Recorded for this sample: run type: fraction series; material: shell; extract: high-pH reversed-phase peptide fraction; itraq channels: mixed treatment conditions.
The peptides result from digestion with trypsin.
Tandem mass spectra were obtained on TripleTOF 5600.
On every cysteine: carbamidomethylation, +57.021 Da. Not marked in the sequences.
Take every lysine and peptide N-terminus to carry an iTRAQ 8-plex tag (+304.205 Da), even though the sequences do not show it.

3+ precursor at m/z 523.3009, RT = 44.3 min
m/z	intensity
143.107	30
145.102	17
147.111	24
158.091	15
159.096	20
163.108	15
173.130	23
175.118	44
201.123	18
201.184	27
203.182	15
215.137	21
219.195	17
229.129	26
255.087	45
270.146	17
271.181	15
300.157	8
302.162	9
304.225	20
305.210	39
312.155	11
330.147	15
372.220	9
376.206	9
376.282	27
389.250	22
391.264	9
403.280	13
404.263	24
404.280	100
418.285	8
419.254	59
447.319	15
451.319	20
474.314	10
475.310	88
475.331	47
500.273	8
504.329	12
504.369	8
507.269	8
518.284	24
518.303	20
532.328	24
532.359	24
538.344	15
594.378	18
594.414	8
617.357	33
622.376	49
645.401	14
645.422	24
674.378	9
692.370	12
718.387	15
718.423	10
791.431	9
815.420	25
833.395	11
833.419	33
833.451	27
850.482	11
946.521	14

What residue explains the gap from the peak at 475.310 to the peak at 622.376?
The observed gap, 147.066, agrees with the residue mass of phenylalanine (F), 147.068.

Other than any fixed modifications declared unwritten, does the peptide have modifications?
No, none.

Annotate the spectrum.
175.118: y1 +R, 389.250: y3 +TL, 518.284: y4 +E, 617.357: y5 +V, 718.423: y6 +T, 833.451: y7 +D, 946.521: y8 +I, 404.280: b1 +V, 475.310: b2 +A, 622.376: b3 +F, 850.482: b5 +ID, 158.091: y1-17, 271.181: y2-17, 372.220: y3-17, 815.420: y7-18, 376.282: a1, 447.319: a2, 305.210: tag ion

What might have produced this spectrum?
VAFIDTVETLR - 0.99

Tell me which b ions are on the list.
b1, b2, b3 and b5.

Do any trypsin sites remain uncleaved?
No site was missed.

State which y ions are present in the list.
y1, y3, y4, y5, y6, y7 and y8.

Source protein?
1,3-beta-glucan synthase (Ahy_A09g041747, A0A445BDN6), residues 1318 to 1328; number of other genes with the same peptide: 1.